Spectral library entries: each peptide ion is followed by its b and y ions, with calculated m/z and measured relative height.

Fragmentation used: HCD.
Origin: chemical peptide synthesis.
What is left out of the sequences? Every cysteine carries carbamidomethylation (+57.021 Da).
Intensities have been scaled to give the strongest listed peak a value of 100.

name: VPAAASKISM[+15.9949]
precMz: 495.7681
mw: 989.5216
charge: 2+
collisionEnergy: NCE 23
peak_mz: [166.05, 197.13, 253.09, 268.17, 339.20, 366.17, 397.71, 410.24, 446.23, 494.26, 581.30, 625.37, 652.33, 723.37, 738.45, 794.41, 825.48, 891.46]
intensity: [3, 9, 3, 5, 5, 1, 1, 3, 100, 1, 6, 1, 11, 11, 2, 22, 2, 5]
ion: ["y1", "b2", "y2", "b3", "b4", "y3", "y8 2+", "b5", "y9 2+", "y4", "y5", "b7", "y6", "y7", "b8", "y8", "b9", "y9"]

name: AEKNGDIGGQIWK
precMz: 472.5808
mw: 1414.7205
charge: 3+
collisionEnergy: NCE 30
peak_mz: [147.11, 201.09, 287.67, 308.14, 329.18, 333.19, 344.69, 393.19, 401.23, 443.22, 446.28, 500.25, 542.28, 574.33, 608.33, 615.27, 631.36, 672.85, 688.38, 728.36, 801.46, 916.49, 970.46, 973.51, 1087.55]
intensity: [29, 12, 2, 15, 3, 46, 2, 2, 2, 5, 19, 4, 7, 5, 15, 79, 23, 4, 100, 3, 7, 1, 2, 2, 4]
ion: ["y1", "b2", "y4 2+", "b6 2+", "b3", "y2", "y6 2+", "b8 2+", "y7 2+", "b4", "y3", "b5", "b11 2+", "y4", "y11 2+", "b6", "y5", "y12 2+", "y6", "b7", "y7", "y8", "b10", "y9", "y10"]

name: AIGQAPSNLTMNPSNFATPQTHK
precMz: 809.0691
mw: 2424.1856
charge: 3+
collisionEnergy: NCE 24
peak_mz: [147.11, 185.13, 242.15, 284.17, 305.67, 356.19, 370.21, 385.22, 391.71, 441.25, 465.25, 522.27, 538.30, 565.78, 610.33, 614.31, 625.33, 671.33, 711.38, 736.85, 739.37, 782.42, 787.38, 843.92, 852.46, 900.94, 929.48, 944.45, 953.51, 992.98, 1028.50, 1043.53, 1084.55, 1092.53, 1121.04, 1130.56, 1198.59, 1227.61, 1341.65, 1472.70, 1496.72, 1573.74, 1686.83]
intensity: [1, 22, 4, 2, 1, 1, 13, 2, 1, 28, 2, 2, 1, 1, 20, 15, 1, 4, 9, 2, 1, 9, 6, 3, 2, 3, 6, 3, 2, 100, 34, 6, 3, 2, 27, 2, 4, 11, 4, 1, 1, 1, 1]
ion: ["y1", "b2", "b3", "y2", "y5 2+", "y6 2+", "b4", "y3", "y7 2+", "b5", "y8 2+", "y9 2+", "b6", "y10 2+", "y5", "y11 2+", "b7", "y12 2+", "y6", "y13 2+", "b8", "y7", "y14 2+", "y15 2+", "b9", "y16 2+", "y8", "y17 2+", "b10", "y18 2+", "y19 2+", "y9", "b11", "y20 2+", "y21 2+", "y10", "b12", "y11", "y12", "y13", "b15", "y14", "y15"]

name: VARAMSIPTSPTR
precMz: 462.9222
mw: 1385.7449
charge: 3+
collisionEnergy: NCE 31
peak_mz: [171.11, 175.12, 187.11, 265.15, 276.17, 308.67, 327.21, 329.68, 365.21, 373.22, 398.25, 413.73, 460.25, 529.29, 556.30, 561.30, 608.83, 616.32, 644.35, 658.35, 729.41]
intensity: [15, 15, 3, 1, 2, 2, 1, 60, 1, 17, 2, 1, 44, 6, 2, 55, 1, 86, 1, 100, 51]
ion: ["b2", "y1", "y3 2+", "b5 2+", "y2", "b6 2+", "b3", "y6 2+", "b7 2+", "y3", "b4", "b8 2+", "y4", "b5", "b11 2+", "y5", "y11 2+", "b6", "y12 2+", "y6", "b7"]

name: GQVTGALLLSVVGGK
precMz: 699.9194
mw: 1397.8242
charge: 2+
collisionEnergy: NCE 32
peak_mz: [147.11, 186.09, 204.13, 261.16, 285.16, 360.22, 386.20, 443.22, 459.29, 514.26, 546.32, 557.85, 627.35, 659.41, 740.43, 772.49, 853.51, 885.58, 940.55, 956.61, 1013.64, 1114.68, 1213.75]
intensity: [2, 100, 3, 18, 18, 18, 8, 1, 9, 4, 27, 1, 3, 27, 3, 28, 1, 22, 1, 11, 35, 45, 15]
ion: ["y1", "b2", "y2", "y3", "b3", "y4", "b4", "b5", "y5", "b6", "y6", "y12 2+", "b7", "y7", "b8", "y8", "b9", "y9", "b10", "y10", "y11", "y12", "y13"]

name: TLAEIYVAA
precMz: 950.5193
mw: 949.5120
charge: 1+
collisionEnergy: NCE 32
peak_mz: [161.09, 215.14, 260.16, 286.18, 415.22, 423.22, 528.30, 691.37, 790.43]
intensity: [3, 48, 2, 48, 100, 2, 30, 14, 3]
ion: ["y2", "b2", "y3", "b3", "b4", "y4", "b5", "b6", "b7"]

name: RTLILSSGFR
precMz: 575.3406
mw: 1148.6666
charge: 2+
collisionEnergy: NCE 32
peak_mz: [175.12, 258.16, 299.21, 322.19, 342.72, 371.24, 379.21, 466.24, 484.32, 488.28, 597.41, 666.36, 684.44, 771.47, 779.44, 828.49, 892.53, 975.56, 993.57]
intensity: [100, 9, 5, 4, 2, 8, 7, 9, 23, 2, 36, 31, 19, 16, 23, 47, 35, 44, 79]
ion: ["y1", "b2", "b5 2+", "y2", "b6 2+", "b3", "y3", "y4", "b4", "b9 2+", "b5", "y6", "b6", "b7", "y7", "b8", "y8", "b9", "y9"]

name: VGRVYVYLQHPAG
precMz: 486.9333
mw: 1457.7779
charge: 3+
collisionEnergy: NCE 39
peak_mz: [147.08, 157.10, 244.13, 313.20, 381.19, 412.27, 509.25, 575.33, 622.33, 674.40, 785.39, 837.46, 1078.60]
intensity: [3, 6, 65, 34, 22, 23, 8, 100, 13, 55, 8, 16, 2]
ion: ["y2", "b2", "y3", "b3", "y4", "b4", "y5", "b5", "y6", "b6", "y7", "b7", "b9"]

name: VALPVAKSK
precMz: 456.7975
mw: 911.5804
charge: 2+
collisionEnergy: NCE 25
peak_mz: [147.11, 171.11, 234.14, 266.68, 284.20, 315.20, 362.24, 371.74, 381.25, 407.26, 433.28, 532.35, 551.36, 629.40, 742.48, 766.48, 813.52]
intensity: [1, 38, 1, 1, 16, 30, 1, 33, 1, 4, 3, 4, 1, 100, 14, 1, 7]
ion: ["y1", "b2", "y2", "y5 2+", "b3", "y6 2+", "y3", "y7 2+", "b4", "y8 2+", "y4", "y5", "b6", "y6", "y7", "b8", "y8"]

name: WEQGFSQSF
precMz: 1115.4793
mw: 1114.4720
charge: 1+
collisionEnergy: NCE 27
peak_mz: [166.09, 253.12, 316.13, 381.18, 444.19, 468.21, 501.21, 615.28, 648.28, 672.30, 735.31, 800.36, 863.37, 929.40, 950.40]
intensity: [9, 7, 81, 21, 78, 28, 49, 14, 100, 30, 40, 91, 50, 9, 37]
ion: ["y1", "y2", "b2", "y3", "b3", "y4", "b4", "y5", "b5", "y6", "b6", "y7", "b7", "y8", "b8"]

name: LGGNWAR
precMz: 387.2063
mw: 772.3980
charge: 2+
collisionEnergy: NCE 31
peak_mz: [171.11, 175.12, 228.13, 246.16, 330.66, 432.24, 546.28, 603.30, 660.32]
intensity: [11, 8, 2, 5, 1, 8, 4, 25, 100]
ion: ["b2", "y1", "b3", "y2", "y6 2+", "y3", "y4", "y5", "y6"]

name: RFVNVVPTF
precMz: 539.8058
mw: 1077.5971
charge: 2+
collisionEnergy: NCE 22
peak_mz: [166.09, 267.13, 308.68, 358.22, 364.19, 406.74, 463.26, 517.29, 616.36, 715.42, 913.53]
intensity: [23, 3, 1, 4, 68, 2, 3, 2, 10, 100, 5]
ion: ["y1", "y2", "b5 2+", "b6 2+", "y3", "b7 2+", "y4", "b4", "b5", "b6", "b8"]